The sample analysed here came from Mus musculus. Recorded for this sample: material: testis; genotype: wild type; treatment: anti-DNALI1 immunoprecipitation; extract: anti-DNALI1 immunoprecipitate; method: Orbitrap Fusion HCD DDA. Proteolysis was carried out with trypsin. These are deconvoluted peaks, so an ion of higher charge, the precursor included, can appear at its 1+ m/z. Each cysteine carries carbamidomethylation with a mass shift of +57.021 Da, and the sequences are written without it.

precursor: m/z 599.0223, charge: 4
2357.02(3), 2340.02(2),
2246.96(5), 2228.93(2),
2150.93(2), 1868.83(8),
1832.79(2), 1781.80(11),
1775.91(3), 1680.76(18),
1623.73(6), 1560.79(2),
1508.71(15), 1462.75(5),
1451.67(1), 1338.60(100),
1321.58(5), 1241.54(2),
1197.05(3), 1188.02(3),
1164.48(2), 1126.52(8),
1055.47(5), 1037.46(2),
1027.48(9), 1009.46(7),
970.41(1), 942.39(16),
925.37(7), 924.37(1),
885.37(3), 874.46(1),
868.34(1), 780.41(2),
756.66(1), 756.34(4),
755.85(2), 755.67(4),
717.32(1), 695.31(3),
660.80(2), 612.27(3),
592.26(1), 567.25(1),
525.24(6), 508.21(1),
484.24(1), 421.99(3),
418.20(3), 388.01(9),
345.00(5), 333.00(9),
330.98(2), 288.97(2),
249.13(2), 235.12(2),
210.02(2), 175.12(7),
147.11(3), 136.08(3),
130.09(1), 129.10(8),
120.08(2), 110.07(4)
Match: KDGSHSTGDGIPDRFSGSSSGADR - 99%
Modifications: none; Chemical formula: C95H149N33O40; Mass error: -1.6 ppm; Bond coverage: 15 of 23; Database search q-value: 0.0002; Organism: Mus musculus
Matched peaks:
2357.02(3) (unknown), 2340.02(2) (unknown),
2246.96(5) (y23-H2O+), 2228.93(2) (unknown),
2150.93(2) (unknown), 1868.83(8) (y19+),
1832.79(2) (unknown), 1781.80(11) (y18+),
1775.91(3) (unknown), 1680.76(18) (y17+),
1623.73(6) (y16+), 1560.79(2) (unknown),
1508.71(15) (y15+), 1462.75(5) (unknown),
1451.67(1) (y14+), 1338.60(100) (y13+),
1321.58(5) (y13-NH3+), 1241.54(2) (y12+),
1197.05(3) (unknown), 1188.02(3) (unknown),
1164.48(2) (unknown), 1126.52(8) (y11+),
1055.47(5) (b11+), 1037.46(2) (b11-H2O+),
1027.48(9) (a11+), 1009.46(7) (unknown),
970.41(1) (y10+), 942.39(16) (b10+),
925.37(7) (b10-NH3+), 924.37(1) (b10-H2O+),
885.37(3) (b9+), 874.46(1) (unknown),
868.34(1) (b9-NH3+), 780.41(2) (unknown),
756.66(1) (unknown), 756.34(4) (unknown),
755.85(2) (unknown), 755.67(4) (y23+++),
717.32(1) (y22+++), 695.31(3) (b7-H2O+),
660.80(2) (y13-H2O++), 612.27(3) (b6+),
592.26(1) (y6+), 567.25(1) (unknown),
525.24(6) (b5+), 508.21(1) (b5-NH3+),
484.24(1) (unknown), 421.99(3) (unknown),
418.20(3) (y4+), 388.01(9) (unknown),
345.00(5) (unknown), 333.00(9) (unknown),
330.98(2) (unknown), 288.97(2) (unknown),
249.13(2) (unknown), 235.12(2) (unknown),
210.02(2) (unknown), 175.12(7) (y1+),
147.11(3) (unknown), 136.08(3) (unknown),
130.09(1) (unknown), 129.10(8) (unknown),
120.08(2) (immonium F), 110.07(4) (immonium H)